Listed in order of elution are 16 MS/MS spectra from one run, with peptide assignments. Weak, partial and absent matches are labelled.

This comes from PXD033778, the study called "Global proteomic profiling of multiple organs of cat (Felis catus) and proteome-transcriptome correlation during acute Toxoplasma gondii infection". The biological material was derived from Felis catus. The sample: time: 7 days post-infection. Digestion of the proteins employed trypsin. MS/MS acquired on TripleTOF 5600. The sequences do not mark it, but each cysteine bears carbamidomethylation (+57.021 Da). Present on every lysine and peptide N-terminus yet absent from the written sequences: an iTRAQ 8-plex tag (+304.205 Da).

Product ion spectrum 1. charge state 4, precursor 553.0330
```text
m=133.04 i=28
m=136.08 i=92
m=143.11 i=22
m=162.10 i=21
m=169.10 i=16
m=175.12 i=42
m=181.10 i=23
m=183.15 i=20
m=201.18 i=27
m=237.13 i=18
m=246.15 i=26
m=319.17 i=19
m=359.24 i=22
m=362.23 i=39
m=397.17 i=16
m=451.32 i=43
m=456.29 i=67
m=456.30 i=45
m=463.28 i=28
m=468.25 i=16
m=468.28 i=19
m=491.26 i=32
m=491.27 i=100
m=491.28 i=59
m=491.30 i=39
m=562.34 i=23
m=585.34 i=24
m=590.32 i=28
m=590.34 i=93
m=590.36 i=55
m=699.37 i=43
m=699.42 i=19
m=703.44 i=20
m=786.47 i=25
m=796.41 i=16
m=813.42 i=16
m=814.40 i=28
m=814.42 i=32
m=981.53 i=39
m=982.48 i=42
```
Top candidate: GEVITTYCPANNEPIAR
Chance of being right: 0.99
Elemental formula: C88[13C]7H153N26[15N]O31S
Assigned peaks: 590.34 -> b3; 136.08 -> imm. Y; 456.29 -> y4; 491.28 -> b2; 699.37 -> y6; 175.12 -> y1; 362.23 -> b1; 981.53 -> y9; 491.26 -> y9++; 463.28 -> a2; 133.04 -> imm. C(cam); 786.47 -> b5-H2O; 585.34 -> y5; 359.24 -> y3; 703.44 -> b4; 796.41 -> y7-NH3; 813.42 -> y7; 169.10 -> PA internal

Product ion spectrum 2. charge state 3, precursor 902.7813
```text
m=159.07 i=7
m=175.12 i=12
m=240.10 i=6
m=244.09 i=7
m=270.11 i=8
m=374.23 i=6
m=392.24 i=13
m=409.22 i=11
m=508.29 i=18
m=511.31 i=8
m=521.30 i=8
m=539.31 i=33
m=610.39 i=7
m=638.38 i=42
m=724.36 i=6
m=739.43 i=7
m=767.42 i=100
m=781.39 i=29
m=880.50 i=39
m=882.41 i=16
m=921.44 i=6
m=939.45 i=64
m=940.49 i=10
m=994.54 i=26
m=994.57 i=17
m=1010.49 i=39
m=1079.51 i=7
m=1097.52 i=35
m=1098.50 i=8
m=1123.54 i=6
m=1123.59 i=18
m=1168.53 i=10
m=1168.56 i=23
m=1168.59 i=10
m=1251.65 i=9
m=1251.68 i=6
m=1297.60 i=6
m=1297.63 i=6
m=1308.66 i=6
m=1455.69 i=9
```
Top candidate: SFVEINEQGTEASAGTGSEVSFR
Chance of being right: 0.99
Elemental formula: C108[13C]7H180N31[15N]O43
Assigned peaks: 767.42 -> b4; 939.45 -> y9; 638.38 -> b3; 880.50 -> b5; 1010.49 -> y10; 1097.52 -> y11; 539.31 -> b2; 781.39 -> y7; 994.54 -> b6; 1168.56 -> y12; 1123.59 -> b7; 508.29 -> y4; 882.41 -> y8; 392.24 -> b1; 175.12 -> y1; 409.22 -> y3; 1251.65 -> b8; 1455.69 -> y15; 521.30 -> b2-H2O; 511.31 -> a2; 1079.51 -> y11-H2O; 610.39 -> a3; 244.09 -> NE internal; 159.07 -> GT internal; 739.43 -> a4; 1297.60 -> y13; 1308.66 -> b9; 921.44 -> y9-H2O; 724.36 -> y6

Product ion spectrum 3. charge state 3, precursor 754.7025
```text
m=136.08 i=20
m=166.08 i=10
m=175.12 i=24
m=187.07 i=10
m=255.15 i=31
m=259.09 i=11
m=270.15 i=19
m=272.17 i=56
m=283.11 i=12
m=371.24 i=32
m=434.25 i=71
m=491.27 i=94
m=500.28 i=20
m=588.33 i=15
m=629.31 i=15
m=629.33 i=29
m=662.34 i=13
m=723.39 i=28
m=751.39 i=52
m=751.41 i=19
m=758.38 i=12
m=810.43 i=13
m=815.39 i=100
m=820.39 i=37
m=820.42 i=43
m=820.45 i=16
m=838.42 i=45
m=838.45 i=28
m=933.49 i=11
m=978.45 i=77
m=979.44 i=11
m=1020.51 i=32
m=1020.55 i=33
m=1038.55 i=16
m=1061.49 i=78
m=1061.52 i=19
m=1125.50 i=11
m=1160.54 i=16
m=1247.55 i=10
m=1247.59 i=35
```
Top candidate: EGPYSISVM(ox)YGEEEVPR
Chance of being right: 0.99
Elemental formula: C92[13C]7H152N23[15N]O34S
Assigned peaks: 815.39 -> y7; 491.27 -> b2; 1061.49 -> y9-CH4SO; 978.45 -> y8; 434.25 -> b1; 272.17 -> y2; 751.39 -> b4; 838.42 -> b5; 820.42 -> b5-H2O; 1247.59 -> y11-CH4SO; 371.24 -> y3; 1020.51 -> b7-H2O; 255.15 -> y2-NH3; 629.33 -> y5; 723.39 -> a4; 175.12 -> y1; 500.28 -> y4; 136.08 -> imm. Y; 1038.55 -> b7; 588.33 -> b3; 810.43 -> a5; 758.38 -> y6; 933.49 -> b6-H2O; 1125.50 -> y9; 259.09 -> EE internal; 187.07 -> GE internal

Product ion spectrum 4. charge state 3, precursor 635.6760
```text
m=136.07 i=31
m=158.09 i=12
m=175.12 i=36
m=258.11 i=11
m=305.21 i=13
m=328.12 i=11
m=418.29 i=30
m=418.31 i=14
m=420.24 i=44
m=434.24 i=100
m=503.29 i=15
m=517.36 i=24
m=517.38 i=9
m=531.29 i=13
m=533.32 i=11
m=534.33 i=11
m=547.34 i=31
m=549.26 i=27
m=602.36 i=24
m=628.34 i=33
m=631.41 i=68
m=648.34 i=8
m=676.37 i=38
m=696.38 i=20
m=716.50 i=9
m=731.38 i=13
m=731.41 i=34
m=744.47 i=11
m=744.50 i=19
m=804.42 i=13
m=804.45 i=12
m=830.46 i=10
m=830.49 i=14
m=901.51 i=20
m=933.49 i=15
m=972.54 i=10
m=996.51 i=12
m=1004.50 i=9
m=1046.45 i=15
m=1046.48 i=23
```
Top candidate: EIEQEAAVEVSQLR
Chance of being right: 0.98
Elemental formula: C74[13C]7H137N22[15N]O29
Assigned peaks: 676.37 -> b3; 175.12 -> y1; 731.41 -> y6; 547.34 -> b2; 602.36 -> y5; 901.51 -> y8; 933.49 -> b5; 503.29 -> y4; 804.45 -> b4; 158.09 -> y1-NH3; 830.46 -> y7; 972.54 -> y9; 1004.50 -> b6

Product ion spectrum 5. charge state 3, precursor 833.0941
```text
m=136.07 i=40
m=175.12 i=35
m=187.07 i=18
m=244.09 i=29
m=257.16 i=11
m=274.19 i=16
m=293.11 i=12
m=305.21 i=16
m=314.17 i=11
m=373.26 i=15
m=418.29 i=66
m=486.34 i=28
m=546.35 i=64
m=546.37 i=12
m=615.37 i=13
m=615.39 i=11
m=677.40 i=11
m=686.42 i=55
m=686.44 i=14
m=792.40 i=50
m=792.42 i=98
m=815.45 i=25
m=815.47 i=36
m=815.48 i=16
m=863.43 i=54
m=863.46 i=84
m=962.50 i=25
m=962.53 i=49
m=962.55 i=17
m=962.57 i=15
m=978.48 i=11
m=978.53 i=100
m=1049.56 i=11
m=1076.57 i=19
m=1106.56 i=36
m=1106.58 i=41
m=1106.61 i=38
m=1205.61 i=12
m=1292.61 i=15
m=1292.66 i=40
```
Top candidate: LQMDAVNEGEGAYEAELVVR
Chance of being right: 0.99
Elemental formula: C100[13C]7H173N28[15N]O37S
Assigned peaks: 978.53 -> y8; 792.42 -> b4; 863.46 -> b5; 418.29 -> b1; 546.35 -> b2; 686.42 -> y6; 962.53 -> b6; 1106.58 -> y10; 136.07 -> imm. Y; 1292.66 -> y12; 815.47 -> y7; 175.12 -> y1; 244.09 -> NE internal; 486.34 -> y4; 1076.57 -> b7; 187.07 -> DA internal; 274.19 -> y2; 373.26 -> y3; 615.37 -> y5; 293.11 -> YE internal; 1205.61 -> b8; 257.16 -> y2-NH3; 1049.56 -> y9; 677.40 -> b3

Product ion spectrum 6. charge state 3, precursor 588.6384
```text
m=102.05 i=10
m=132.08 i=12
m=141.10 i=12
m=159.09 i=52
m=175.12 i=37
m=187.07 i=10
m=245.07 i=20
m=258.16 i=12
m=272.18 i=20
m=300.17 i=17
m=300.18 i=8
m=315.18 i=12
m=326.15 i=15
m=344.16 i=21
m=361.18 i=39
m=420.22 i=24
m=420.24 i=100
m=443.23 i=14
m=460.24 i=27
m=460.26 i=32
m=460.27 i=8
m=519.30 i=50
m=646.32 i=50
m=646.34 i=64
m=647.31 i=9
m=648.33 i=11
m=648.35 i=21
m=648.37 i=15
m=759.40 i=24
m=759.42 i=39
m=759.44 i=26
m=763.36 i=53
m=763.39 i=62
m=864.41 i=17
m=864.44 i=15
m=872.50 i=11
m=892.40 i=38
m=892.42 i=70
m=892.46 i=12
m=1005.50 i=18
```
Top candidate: DVEDEILWVGER
Chance of being right: 0.99
Elemental formula: C71[13C]7H122N19[15N]O26
Assigned peaks: 420.24 -> b1; 892.42 -> b5; 646.34 -> y5; 763.39 -> b4; 159.09 -> imm. W; 519.30 -> b2; 361.18 -> y3; 759.42 -> y6; 175.12 -> y1; 460.26 -> y4; 344.16 -> y3-NH3; 648.35 -> b3; 1005.50 -> b6; 443.23 -> y4-NH3; 872.50 -> y7; 102.05 -> imm. E

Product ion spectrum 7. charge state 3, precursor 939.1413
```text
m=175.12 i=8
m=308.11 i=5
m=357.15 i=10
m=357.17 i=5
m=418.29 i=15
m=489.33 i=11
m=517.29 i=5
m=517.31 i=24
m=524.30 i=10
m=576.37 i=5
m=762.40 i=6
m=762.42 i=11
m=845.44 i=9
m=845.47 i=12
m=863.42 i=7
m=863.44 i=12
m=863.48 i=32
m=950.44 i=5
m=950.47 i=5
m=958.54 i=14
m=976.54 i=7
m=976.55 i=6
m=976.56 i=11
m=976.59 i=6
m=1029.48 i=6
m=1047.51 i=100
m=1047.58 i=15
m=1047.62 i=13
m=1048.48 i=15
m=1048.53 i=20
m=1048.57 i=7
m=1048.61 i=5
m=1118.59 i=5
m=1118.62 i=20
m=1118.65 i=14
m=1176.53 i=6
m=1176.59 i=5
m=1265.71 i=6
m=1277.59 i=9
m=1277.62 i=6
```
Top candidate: LASGETIAAFCLTEPSSGSDAASIR
Chance of being right: 0.99
Elemental formula: C112[13C]7H195N32[15N]O43S
Assigned peaks: 1047.51 -> y11; 863.48 -> b6; 517.31 -> y5; 1047.58 -> b8; 418.29 -> b1; 1118.65 -> b9; 958.54 -> b7-H2O; 845.47 -> b6-H2O; 976.56 -> b7; 489.33 -> b2; 762.42 -> b5; 1277.59 -> y13; 175.12 -> y1; 863.42 -> y9; 1176.53 -> y12; 1265.71 -> b10; 1029.48 -> y11-H2O; 576.37 -> b3; 950.44 -> y10; 308.11 -> FC internal

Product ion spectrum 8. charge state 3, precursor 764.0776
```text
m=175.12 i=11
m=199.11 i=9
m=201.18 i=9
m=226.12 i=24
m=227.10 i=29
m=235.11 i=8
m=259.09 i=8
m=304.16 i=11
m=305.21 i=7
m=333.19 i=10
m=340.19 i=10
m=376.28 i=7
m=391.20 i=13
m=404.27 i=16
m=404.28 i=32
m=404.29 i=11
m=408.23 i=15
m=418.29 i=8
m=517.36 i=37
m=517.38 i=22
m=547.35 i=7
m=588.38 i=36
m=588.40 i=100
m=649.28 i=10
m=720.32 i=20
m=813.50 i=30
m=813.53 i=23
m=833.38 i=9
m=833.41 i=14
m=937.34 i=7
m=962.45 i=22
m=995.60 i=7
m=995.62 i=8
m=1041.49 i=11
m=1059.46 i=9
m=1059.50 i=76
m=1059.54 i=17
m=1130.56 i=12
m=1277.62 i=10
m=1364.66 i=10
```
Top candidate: VLAPQISFAPEIASEEER
Chance of being right: 0.99
Elemental formula: C95[13C]7H164N25[15N]O33
Assigned peaks: 588.40 -> b3; 1059.50 -> y9; 517.36 -> b2; 404.28 -> b1; 813.50 -> b5; 227.10 -> PE internal; 226.12 -> PQ internal; 962.45 -> y8; 720.32 -> y6; 833.41 -> y7; 304.16 -> y2; 175.12 -> y1; 1041.49 -> y9-H2O; 340.19 -> PEI internal; 649.28 -> y5; 1364.66 -> y12; 1277.62 -> y11; 199.11 -> PE-CO internal; 995.62 -> b7-H2O; 235.11 -> SF internal; 259.09 -> EE internal; 376.28 -> a1

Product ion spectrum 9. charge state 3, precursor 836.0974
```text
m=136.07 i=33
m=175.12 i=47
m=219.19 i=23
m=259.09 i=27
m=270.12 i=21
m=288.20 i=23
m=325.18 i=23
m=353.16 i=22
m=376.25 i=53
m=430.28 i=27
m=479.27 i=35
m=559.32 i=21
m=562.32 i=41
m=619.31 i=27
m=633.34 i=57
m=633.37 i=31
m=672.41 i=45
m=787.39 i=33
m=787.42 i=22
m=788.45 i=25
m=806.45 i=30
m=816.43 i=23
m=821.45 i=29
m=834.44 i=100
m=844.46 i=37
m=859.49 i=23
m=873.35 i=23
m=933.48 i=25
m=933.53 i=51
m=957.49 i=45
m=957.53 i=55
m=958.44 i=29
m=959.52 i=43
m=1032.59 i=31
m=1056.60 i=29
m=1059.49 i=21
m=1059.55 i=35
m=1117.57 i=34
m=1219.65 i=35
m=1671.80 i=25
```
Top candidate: AWGSQVVAQGTGTTADLEAALR
Chance of being right: 0.90
Elemental formula: C101[13C]7H176N31[15N]O36
Assigned peaks: 834.44 -> b5; 376.25 -> b1; 933.53 -> b6; 175.12 -> y1; 672.41 -> y6; 959.52 -> y9; 1117.57 -> y11; 1032.59 -> b7; 806.45 -> a5; 430.28 -> y4; 288.20 -> y2; 816.43 -> b5-H2O; 787.42 -> y7; 559.32 -> y5

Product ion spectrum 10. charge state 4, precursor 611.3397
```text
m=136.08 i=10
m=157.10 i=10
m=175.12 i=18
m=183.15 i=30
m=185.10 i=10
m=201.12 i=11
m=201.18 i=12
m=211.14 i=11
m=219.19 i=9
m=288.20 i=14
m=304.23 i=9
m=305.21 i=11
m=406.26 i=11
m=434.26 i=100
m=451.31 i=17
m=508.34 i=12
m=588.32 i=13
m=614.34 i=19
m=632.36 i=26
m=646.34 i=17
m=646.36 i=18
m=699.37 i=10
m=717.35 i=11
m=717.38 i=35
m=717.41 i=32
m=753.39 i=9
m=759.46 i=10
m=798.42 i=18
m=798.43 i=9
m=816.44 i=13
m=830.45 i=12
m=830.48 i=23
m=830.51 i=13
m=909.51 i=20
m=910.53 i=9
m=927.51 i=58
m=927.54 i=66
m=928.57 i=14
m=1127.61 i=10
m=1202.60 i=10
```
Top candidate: EPTPSIASDISLPIATQELR
Chance of being right: 0.99
Elemental formula: C100[13C]7H180N27[15N]O36
Assigned peaks: 434.26 -> b1; 927.54 -> y8; 717.38 -> y6; 632.36 -> b3; 830.48 -> y7; 909.51 -> y8-H2O; 614.34 -> b3-H2O; 175.12 -> y1; 646.34 -> y5; 288.20 -> y2; 816.44 -> b5; 201.12 -> SI internal; 406.26 -> a1; 305.21 -> whole tag; 1202.60 -> b9; 699.37 -> y6-H2O; 798.43 -> b5-H2O

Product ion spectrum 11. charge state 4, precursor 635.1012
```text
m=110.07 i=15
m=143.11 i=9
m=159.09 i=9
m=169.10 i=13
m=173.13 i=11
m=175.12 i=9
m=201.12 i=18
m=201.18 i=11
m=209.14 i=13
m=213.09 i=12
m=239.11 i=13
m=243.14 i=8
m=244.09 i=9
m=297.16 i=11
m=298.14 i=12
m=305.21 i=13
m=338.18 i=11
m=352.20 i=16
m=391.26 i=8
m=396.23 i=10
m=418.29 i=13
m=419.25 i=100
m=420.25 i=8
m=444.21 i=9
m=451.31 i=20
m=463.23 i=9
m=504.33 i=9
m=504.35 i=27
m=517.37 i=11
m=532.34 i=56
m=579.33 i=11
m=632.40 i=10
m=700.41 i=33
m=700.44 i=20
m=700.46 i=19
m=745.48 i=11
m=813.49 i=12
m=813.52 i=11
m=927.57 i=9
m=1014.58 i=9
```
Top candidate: NLPAINSLEVAGDIQLTHVQT
Chance of being right: 0.90
Elemental formula: C104[13C]7H185N30[15N]O36
Assigned peaks: 419.25 -> b1; 532.34 -> b2; 504.35 -> a2; 700.44 -> b4; 201.12 -> SL internal; 110.07 -> imm. H; 169.10 -> PA internal; 173.13 -> SL-CO internal; 813.52 -> b5; 338.18 -> THV internal; 396.23 -> PAIN internal; 1014.58 -> b7; 444.21 -> NSLE internal; 244.09 -> AGD internal; 927.57 -> b6; 391.26 -> a1

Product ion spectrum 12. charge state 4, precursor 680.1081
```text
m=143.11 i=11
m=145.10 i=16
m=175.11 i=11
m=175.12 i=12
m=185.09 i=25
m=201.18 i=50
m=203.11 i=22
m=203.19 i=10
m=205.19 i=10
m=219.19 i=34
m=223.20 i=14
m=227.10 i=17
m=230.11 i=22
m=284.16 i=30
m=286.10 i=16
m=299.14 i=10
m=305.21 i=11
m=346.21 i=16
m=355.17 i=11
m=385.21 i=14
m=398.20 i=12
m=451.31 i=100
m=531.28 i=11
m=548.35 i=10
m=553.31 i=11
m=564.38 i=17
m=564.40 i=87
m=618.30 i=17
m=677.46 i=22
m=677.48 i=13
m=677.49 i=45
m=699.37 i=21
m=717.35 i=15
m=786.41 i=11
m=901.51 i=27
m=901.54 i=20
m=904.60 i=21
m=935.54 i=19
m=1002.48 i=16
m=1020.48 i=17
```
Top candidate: GLTMLDPEQVSPEDPGAQFLIR
Chance of being right: 0.60
Also possible: other (prob. 0.40)
Assigned peaks: 901.51 -> y8; 175.12 -> y1; 305.21 -> whole tag; 548.35 -> y4

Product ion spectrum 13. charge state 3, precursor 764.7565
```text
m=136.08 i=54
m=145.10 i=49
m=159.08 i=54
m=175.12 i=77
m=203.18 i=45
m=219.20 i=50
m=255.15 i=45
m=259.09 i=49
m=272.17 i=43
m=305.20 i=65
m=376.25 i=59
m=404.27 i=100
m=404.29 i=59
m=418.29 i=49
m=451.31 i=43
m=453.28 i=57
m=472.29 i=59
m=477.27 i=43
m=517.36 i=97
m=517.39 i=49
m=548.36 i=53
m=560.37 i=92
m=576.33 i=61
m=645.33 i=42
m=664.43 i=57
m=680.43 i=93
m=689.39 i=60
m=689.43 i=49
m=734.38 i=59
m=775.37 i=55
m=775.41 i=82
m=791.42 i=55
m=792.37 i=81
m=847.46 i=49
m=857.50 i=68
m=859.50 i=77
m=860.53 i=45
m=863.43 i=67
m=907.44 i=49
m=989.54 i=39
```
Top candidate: VLYPALGPDGSALFDTVPR
Chance of being right: 0.90
Elemental formula: C99[13C]7H166N25[15N]O30
Assigned peaks: 517.36 -> b2; 680.43 -> b3; 175.12 -> y1; 472.29 -> y4; 734.38 -> y6; 847.46 -> y7; 255.15 -> y2-NH3; 272.17 -> y2

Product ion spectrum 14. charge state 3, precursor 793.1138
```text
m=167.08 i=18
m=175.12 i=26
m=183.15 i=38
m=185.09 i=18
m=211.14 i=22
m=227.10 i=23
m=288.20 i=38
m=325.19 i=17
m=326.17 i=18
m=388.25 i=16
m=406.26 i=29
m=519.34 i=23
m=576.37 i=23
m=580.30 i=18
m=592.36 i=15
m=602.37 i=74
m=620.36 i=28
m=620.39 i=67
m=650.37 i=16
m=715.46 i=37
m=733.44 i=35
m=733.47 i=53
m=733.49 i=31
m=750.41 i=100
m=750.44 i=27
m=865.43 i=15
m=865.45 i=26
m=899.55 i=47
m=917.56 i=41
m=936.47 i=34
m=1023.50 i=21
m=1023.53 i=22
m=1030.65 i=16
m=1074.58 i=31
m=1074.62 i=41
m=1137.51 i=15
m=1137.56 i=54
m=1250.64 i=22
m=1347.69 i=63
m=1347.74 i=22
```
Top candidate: TLTLPSLPLNSADGIYELR
Chance of being right: 0.99
Elemental formula: C100[13C]7H177N26[15N]O33
Assigned peaks: 750.41 -> y6; 602.37 -> b3-H2O; 620.39 -> b3; 1347.69 -> y12; 1137.56 -> y10; 733.47 -> b4; 899.55 -> b6-H2O; 917.56 -> b6; 183.15 -> LP-CO internal; 288.20 -> y2; 715.46 -> b4-H2O; 936.47 -> y8; 406.26 -> b1; 175.12 -> y1; 865.45 -> y7; 519.34 -> b2; 1250.64 -> y11; 211.14 -> LP internal; 1023.50 -> y9; 580.30 -> y4; 325.19 -> PLN internal; 1030.65 -> b7

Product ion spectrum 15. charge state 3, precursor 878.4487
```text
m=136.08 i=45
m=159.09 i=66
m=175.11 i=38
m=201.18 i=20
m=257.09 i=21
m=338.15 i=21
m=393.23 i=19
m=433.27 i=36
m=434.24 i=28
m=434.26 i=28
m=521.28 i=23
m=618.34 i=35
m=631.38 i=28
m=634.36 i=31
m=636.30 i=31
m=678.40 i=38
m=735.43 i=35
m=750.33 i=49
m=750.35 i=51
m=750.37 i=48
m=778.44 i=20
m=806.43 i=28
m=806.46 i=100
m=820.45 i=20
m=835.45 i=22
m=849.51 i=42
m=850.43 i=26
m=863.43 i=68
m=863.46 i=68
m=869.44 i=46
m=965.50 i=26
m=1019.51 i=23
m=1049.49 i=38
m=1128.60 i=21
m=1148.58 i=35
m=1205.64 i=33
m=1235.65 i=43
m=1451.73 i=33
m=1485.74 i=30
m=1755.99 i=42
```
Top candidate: ESDNIWVSYSENVATLQFAR
Chance of being right: 0.99
Elemental formula: C110[13C]7H177N30[15N]O38
Assigned peaks: 806.46 -> y7; 863.43 -> b5; 159.09 -> imm. W; 750.35 -> b4; 136.08 -> imm. Y; 1235.65 -> y11; 735.43 -> y6; 1148.58 -> b7; 636.30 -> b3; 634.36 -> y5; 1485.74 -> b10; 434.26 -> b1; 521.28 -> b2; 835.45 -> a5; 393.23 -> y3

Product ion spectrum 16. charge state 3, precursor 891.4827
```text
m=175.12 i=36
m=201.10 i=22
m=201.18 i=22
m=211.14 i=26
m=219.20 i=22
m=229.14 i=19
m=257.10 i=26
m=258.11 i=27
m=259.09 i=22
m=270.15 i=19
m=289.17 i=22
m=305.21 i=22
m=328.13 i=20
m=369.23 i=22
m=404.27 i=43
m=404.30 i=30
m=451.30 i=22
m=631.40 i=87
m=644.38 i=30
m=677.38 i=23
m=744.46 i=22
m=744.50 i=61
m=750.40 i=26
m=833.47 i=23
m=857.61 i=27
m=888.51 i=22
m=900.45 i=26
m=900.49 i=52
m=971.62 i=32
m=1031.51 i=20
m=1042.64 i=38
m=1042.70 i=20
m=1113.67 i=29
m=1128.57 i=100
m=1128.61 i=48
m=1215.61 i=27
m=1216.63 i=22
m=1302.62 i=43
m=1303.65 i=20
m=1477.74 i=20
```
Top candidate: VINIINAAQESSPMPVTEALDR
Chance of being right: 0.90
Elemental formula: C108[13C]7H194N31[15N]O38S
Assigned peaks: 1128.57 -> y10; 631.40 -> b3; 744.50 -> b4; 900.49 -> y8; 1302.62 -> y12; 1042.64 -> b7; 175.12 -> y1; 971.62 -> b6; 258.11 -> QE internal; 1215.61 -> y11; 305.21 -> whole tag; 1031.51 -> y9